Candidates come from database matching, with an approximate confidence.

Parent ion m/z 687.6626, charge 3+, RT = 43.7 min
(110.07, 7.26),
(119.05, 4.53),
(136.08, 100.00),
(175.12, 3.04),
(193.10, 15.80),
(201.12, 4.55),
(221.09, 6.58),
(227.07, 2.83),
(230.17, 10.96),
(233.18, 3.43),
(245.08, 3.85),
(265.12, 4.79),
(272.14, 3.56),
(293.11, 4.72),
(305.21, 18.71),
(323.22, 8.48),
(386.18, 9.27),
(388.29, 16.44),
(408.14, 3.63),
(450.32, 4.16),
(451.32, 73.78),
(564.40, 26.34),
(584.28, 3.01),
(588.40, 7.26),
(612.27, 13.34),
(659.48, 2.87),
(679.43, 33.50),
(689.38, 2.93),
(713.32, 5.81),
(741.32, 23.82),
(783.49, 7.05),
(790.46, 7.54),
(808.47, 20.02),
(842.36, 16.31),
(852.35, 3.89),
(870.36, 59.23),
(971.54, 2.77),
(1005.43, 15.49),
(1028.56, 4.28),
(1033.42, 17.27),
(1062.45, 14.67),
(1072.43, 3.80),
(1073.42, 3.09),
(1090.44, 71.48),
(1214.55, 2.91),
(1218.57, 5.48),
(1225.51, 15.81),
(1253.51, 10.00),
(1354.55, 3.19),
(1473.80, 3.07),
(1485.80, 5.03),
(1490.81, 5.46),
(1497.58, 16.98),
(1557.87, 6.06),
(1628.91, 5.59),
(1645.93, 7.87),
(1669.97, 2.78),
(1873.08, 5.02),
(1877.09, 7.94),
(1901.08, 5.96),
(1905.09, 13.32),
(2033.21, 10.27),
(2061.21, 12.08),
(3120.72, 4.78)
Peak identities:
451.32	y1 +K(+304.21)
564.40	y2 +L
679.43	y3 +D
808.47	y4 +E
971.54	y5 +Y
1028.56	y6 +G
272.14	b2 +RD
386.18	b3 +N
612.27	b5 +PE
741.32	b6 +E
870.36	b7 +E
1033.42	b8 +Y
1090.44	b9 +G
1253.51	b10 +Y
1497.58	b12 +ED
790.46	y4-H2O
852.35	b7-H2O
1072.43	b9-H2O
1073.42	b9-NH3
584.28	a5
713.32	a6
842.36	a7
1005.43	a8
1062.45	a9
1225.51	a10
193.10	internal YG-CO
221.09	internal YG
227.07	internal ED-H2O
245.08	internal ED
265.12	internal EY-CO
293.11	internal EY
408.14	internal YED
136.08	Y immonium
305.21	whole tag
Best match: RDNPEEEYGYEDLK(+304.21)
Match confidence: secure, 99%
Lower-ranked matches: none in contention
Mods: a TMTpro tag on K14 | Elemental formula: C83[13C]7H134N20[15N]2O33 | Monoisotopic mass: 2059.9659 Da | Mass error: +0.0 ppm | Backbone bonds with an ion: 11 of 13 | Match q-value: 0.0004 | Stretches of unproven order: R1-D2, P4-E5

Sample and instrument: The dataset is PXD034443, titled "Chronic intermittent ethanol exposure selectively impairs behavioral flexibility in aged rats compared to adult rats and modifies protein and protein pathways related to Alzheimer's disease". The sample comes from Rattus norvegicus. Recorded for this sample: material: hippocampus; time: young adult (8 weeks old at start); tmt mix: ethanol gavage and water gavage rats; fraction: 23. Digestion: trypsin. Analysis was carried out on Q Exactive HF.